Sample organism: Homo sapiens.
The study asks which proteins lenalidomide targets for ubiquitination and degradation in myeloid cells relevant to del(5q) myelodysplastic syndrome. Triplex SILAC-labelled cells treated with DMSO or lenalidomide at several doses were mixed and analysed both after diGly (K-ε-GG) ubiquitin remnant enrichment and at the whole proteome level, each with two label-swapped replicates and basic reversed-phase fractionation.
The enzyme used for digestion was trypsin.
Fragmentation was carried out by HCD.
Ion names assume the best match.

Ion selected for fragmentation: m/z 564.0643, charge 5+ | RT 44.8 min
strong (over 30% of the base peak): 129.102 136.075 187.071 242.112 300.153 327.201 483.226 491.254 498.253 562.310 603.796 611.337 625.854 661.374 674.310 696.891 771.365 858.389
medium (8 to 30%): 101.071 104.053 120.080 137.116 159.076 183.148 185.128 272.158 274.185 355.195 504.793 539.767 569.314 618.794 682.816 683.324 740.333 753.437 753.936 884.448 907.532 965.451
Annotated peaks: 274.185 (y2+ +VR), 858.389 (y7+), 618.794 (y10++ +SYK), 682.816 (y11++ +Q), 740.333 (y12++ +D), 129.102 (b2++ +KK), 965.451 (b8+), 483.226 (b8++), 539.767 (b9++ +L), 603.796 (b10++ +Q), 674.310 (y11-NH3++), 355.195 (b3-NH3+), 101.071 (Q immonium), 104.053 (M immonium), 136.075 (Y immonium)
Top hit: KKN(deam)GNYC(cam)VLQMDQSYKPDENEVR - favoured; alternatively KKNGN(deam)YC(cam)VLQMDQSYKPDENEVR - outside chance
Too few site-determining ions to place the modification firmly.
From protein: Bifunctional purine biosynthesis protein ATIC (ATIC, P31939)
Protein positions: 357-379
Organism: Homo sapiens
Observed mass: 2815.285 Da